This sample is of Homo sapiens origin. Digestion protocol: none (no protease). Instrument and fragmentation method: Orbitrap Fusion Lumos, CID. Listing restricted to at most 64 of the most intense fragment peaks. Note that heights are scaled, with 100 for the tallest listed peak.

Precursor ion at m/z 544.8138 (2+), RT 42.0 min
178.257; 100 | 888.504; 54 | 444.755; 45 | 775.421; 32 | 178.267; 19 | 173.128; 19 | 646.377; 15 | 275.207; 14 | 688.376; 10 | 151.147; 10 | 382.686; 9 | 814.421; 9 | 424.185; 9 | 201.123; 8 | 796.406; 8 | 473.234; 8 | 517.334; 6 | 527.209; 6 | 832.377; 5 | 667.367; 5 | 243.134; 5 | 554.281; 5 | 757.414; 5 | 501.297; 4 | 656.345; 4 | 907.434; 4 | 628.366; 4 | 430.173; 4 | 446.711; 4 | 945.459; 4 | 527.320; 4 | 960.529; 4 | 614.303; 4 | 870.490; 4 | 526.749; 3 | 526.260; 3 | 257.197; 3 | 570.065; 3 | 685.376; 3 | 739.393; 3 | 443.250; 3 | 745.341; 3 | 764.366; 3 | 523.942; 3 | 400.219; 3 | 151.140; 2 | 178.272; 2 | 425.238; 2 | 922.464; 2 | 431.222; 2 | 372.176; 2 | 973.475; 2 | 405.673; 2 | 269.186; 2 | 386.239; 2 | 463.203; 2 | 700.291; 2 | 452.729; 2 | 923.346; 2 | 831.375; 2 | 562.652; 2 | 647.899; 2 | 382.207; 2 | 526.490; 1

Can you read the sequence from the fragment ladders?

Precursor at m/z 544.8138 and 2+, hence neutral mass 1087.613 Da.

We read the y series from the C-terminus, starting from water plus a proton (19.018):
y2 275.207: +256.189 = maybe K + K
y4 517.334: +242.127 = a mass that would fit E + L/I, or K + N
y5 646.377: +129.043 = E
y6 775.421: +129.044 = E
y7 888.504: +113.083 = L/I
From the end of the y ladder to the whole peptide (MH+): 200.12 = a mass that would fit L/I + S, or T + V

b ladder (N-terminus first), start = proton (1.007):
b2 201.123: +200.116 = a mass that would fit L/I + S, or T + V
b4 443.250: +242.127 = a mass that would fit E + L/I, or K + N
b6 685.376: +242.126 = a mass that would fit E + L/I, or K + N
b7 814.421: +129.045 = E
From the last b ion up to MH+ less water: 256.19 = maybe K + K

Joining the ladders at b 685.376 and y 517.334: 113.08 = L/I

Result: <gap 200.116>LEELE<gap 256.189>, incomplete where a mass is shown. Read L as L or I.

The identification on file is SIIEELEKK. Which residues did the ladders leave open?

SI accounts for the 200.116 gap (calc. 200.116).
KK accounts for the 256.189 gap (calc. 256.190).
Its calculated mass is 1087.612 Da, and the precursor gives 1087.613.

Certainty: 99%
Annotated peaks:
a2	173.128
b2	201.123
int IE	243.134
y2-H2O	257.197
y2	275.207
int IEE	372.176
y3-H2O	386.239
b4-H2O	425.238
b4	443.250
y7 2+	444.755
y8 2+	501.297
y4	517.334
b5-H2O	554.281
y5-H2O	628.366
y5	646.377
b6-H2O	667.367
b6	685.376
y6-H2O	757.414
y6	775.421
b7-H2O	796.406
b7	814.421
y7-H2O	870.490
y7	888.504